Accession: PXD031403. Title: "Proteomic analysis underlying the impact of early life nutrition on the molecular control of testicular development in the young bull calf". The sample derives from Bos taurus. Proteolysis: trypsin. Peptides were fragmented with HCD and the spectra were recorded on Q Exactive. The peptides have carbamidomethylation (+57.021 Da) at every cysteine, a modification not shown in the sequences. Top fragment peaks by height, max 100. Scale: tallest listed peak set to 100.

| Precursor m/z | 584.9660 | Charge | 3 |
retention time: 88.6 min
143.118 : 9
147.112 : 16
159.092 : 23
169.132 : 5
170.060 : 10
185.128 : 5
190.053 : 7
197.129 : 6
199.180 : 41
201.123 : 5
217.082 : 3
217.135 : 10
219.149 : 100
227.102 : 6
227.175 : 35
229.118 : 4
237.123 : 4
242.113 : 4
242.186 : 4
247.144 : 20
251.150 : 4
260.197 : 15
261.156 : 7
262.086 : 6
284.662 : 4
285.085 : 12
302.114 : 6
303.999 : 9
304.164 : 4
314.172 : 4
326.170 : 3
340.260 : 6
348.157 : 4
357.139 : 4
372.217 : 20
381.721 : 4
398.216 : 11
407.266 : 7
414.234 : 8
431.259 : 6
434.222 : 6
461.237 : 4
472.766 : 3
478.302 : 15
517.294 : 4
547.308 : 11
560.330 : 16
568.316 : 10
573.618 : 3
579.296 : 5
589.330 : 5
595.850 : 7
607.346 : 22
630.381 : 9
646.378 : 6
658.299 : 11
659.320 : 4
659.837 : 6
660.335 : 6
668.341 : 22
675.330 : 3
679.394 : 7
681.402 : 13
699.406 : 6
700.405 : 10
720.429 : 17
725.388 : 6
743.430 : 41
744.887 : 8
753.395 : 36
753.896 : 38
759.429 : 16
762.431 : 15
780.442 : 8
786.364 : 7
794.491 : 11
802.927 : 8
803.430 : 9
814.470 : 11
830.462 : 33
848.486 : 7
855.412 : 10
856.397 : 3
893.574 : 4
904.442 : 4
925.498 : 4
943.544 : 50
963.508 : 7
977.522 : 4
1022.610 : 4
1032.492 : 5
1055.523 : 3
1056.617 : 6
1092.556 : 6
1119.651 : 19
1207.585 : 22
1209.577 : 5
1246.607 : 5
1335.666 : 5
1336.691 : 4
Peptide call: WDTCAPEVILHAVGGK (probable)
Error: +5.5 ppm
Backbone bonds with an ion: 11 of 15
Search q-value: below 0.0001
Residues whose order the peaks leave open: W1-D2, T3-C4, A12-V13
Peaks accounted for:
W immonium	159.092
y11+	1119.651
y11++	560.330
y1+	147.112
y7+	681.402
y8+	794.491
y6+	568.316
y5-NH3+	414.234
y3+	261.156
y12++	595.850
b2+	302.114
y5+	431.259
parent-NH3+++	579.296
y10+	1022.610
y6++	284.662
y9+	893.574
Likely interfering peptide: ILLAELEQLK/2 at m/z 585.36, with b2+ 227.175, y2+ 260.197, b3+ 340.260, y5+ 630.381, y6+ 759.429, y7+ 830.462, y8+ 943.544